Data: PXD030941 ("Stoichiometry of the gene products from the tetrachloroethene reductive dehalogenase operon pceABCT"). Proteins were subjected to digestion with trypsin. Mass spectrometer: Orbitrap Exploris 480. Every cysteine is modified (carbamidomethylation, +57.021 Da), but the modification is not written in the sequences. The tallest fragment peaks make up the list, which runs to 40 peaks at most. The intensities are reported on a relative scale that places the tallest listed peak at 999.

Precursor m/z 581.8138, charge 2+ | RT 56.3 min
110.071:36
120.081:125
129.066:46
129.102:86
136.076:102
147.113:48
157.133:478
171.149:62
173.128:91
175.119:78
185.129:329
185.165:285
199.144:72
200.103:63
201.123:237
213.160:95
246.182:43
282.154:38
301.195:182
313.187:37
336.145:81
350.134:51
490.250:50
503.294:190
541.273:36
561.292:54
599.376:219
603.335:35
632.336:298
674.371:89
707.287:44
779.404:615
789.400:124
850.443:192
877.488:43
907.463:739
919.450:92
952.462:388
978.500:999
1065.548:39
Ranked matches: {"ALAGAFETNLR": "99%"}
Elemental formula: C51H83N15O16 | Error: -1.0 ppm | Share of listed intensity explained: 61% | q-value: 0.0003 | Neutral mass: 1161.613 Da
Matched peaks: {"120.081": "Imm-F", "129.066": "AG internal", "157.133": "a2", "175.119": "y1", "185.129": "b2", "200.103": "AGA internal", "313.187": "b4", "503.294": "y4", "632.336": "y5", "779.404": "y6", "850.443": "y7", "907.463": "y8", "978.500": "y9"}
Further peaks fit a co-eluting peptide: VIYDAIEDVK, charge 2, m/z 582.81; its peaks: y1 147.113, b2 213.160, y2 246.182, y4 490.250, y5 603.335, y6 674.371, y7 789.400, y8 952.462, y9 1065.548